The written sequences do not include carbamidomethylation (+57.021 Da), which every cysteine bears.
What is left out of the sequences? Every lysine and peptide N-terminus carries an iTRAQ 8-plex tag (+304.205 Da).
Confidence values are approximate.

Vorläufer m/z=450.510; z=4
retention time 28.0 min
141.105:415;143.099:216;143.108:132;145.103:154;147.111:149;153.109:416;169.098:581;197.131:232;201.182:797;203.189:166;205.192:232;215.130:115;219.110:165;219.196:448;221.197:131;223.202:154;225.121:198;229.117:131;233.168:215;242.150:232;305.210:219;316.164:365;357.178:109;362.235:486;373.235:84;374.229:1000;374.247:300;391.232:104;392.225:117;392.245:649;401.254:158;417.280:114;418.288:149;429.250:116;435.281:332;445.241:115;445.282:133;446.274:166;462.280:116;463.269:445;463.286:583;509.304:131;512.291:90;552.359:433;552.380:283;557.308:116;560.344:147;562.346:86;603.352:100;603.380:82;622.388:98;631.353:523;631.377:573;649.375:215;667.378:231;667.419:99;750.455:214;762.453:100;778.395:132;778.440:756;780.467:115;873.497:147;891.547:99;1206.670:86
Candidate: SAPAFIQLDTK
Conf.: 99%
Modified residues: only the fixed ones | Formula: C68[13C]14H135N19[15N]2O23 | Calculated monoisotopic mass: 1798.0450 Da | Share of listed intensity explained: 32% | Bond coverage: 7 of 10 | Precursor neutral mass: 1798.011 Da | Order taken from the database: I6-Q7, L8-D9, T10-K11
Assigned peaks: {"b5": 778.440, "b1": 392.245, "b2": 463.286, "b4": 631.377, "y2": 552.359, "int(PAF)": 316.164, "a2": 435.281, "whole tag": 305.210, "y3-H2O": 649.375, "b6-H2O": 873.497, "b3": 560.344, "int(PAFIQ)": 557.308, "int(PAFI)": 429.250, "y4": 780.467, "int(QLD)": 357.178, "y4-H2O": 762.453, "a4": 603.380}

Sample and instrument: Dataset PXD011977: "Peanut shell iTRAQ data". The sample was prepared from Arachis hypogaea. The sample: run type: fraction series; material: shell; extract: high-pH reversed-phase peptide fraction; itraq channels: mixed treatment conditions. The proteins had been digested by trypsin. Data were collected on TripleTOF 5600.